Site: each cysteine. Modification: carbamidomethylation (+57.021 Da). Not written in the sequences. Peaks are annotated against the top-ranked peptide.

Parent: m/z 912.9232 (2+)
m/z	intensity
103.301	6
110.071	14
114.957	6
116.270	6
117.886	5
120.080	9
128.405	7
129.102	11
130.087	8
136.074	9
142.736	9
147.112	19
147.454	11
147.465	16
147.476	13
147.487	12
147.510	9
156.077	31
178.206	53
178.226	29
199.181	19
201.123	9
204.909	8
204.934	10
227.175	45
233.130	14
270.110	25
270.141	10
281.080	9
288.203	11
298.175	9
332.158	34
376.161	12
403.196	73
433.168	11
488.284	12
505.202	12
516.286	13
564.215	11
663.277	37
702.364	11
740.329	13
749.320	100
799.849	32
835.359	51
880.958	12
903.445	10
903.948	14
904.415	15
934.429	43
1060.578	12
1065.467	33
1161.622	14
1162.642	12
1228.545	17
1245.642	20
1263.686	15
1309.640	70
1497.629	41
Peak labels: 749.320 = y14²⁺ | 403.196 = internal MVTA | 835.359 = y8 | 227.175 = b2 | 934.429 = y9 | 1497.629 = y14 | 663.277 = y6 | 1065.467 = y10 | 799.849 = y15²⁺ | 156.077 = y1 | 270.110 = internal PGD | 199.181 = a2 | 904.415 = p-NH3²⁺ | 110.071 = imm. H | 376.161 = y3 | 505.202 = y4 | 433.168 = internal PGDY | 564.215 = internal PGDYM | 201.123 = internal VT | 136.074 = imm. Y
Call: LLTPGDYMVTASAEGYH [high]
Modified residues: none
Monoisotopic mass: 1823.8400 Da
Explained intensity: 52%
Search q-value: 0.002

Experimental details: Tandem mass spectra were obtained on Orbitrap Fusion ETD by means of HCD fragmentation. Material: synthetic peptides.